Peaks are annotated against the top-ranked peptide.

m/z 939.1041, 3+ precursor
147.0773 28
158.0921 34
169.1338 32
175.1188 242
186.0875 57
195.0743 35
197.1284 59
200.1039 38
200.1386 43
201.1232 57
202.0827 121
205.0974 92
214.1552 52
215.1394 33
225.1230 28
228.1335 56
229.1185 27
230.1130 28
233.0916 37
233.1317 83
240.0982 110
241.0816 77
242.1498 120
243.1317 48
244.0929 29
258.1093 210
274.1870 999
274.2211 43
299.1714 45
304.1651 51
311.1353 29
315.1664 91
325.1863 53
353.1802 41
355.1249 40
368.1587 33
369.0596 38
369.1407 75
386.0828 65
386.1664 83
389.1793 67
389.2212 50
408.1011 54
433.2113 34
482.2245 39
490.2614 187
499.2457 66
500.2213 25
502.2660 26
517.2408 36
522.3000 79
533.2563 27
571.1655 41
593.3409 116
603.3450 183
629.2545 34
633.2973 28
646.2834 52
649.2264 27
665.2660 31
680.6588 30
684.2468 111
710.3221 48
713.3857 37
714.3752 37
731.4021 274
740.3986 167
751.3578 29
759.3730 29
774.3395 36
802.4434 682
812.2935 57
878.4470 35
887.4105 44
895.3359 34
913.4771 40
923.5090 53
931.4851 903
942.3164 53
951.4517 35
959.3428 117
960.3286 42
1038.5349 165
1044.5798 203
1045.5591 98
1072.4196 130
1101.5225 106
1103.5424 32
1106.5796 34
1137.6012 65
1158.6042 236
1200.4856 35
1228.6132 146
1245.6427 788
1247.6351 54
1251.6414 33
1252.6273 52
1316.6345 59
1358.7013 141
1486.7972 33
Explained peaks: 175.1188 y1 | 274.1870 y2 | 490.2614 y4 | 603.3450 y5 | 731.4021 y6 | 802.4434 y7 | 931.4851 y8 | 1044.5798 y9 | 1158.6042 y10 | 1245.6427 y11 | 1486.7972 y13 | 386.0828 b2 | 571.1655 b4 | 684.2468 b5 | 959.3428 b7 | 1072.4196 b8 | 1200.4856 b9 | 158.0921 y1-17 | 713.3857 y6-18 | 714.3752 y6-17 | 913.4771 y8-18 | 1228.6132 y11-17 | 942.3164 b7-17 | 186.0875 int. GQ | 197.1284 int. IT-18 | 200.1039 int. AQ | 200.1386 int. NL-28 | 201.1232 int. IS | 202.0827 int. SN | 214.1552 int. QL-28 | 215.1394 int. IT | 225.1230 int. LE-18 | 228.1335 int. NL | 230.1130 int. QE-28 | 240.0982 int. QE-18 | 242.1498 int. QL | 243.1317 int. LE | 258.1093 int. QE | 299.1714 int. GQL | 315.1664 int. ISN | 368.1587 int. QEQ-18 | 386.1664 int. QEQ | 408.1011 int. C[+119.0041]GQ | 502.2660 int. LQM[+15.9949]I | 517.2408 int. QLQM[+15.9949]
Top candidate: YC[+119.0041]GQLQM[+15.9949]IQEQISNLEAQITDVR
ID confidence: 40%
Also possible: -

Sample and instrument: In terms of species, the sample is from Homo sapiens. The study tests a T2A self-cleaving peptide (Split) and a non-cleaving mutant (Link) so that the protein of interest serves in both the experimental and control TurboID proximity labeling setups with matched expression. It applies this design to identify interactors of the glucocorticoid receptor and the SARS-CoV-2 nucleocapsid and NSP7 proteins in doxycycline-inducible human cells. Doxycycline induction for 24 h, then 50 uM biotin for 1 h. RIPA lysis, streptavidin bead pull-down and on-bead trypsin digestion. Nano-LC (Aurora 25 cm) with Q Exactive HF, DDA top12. Sample conditions: material: cells; extract: streptavidin pull-down of biotinylated proteins. Digest: trypsin. Mass spectrometer: Q Exactive HF. Peaks come from MaxQuant's processed lists, in which most multiply charged fragments are given as 1+.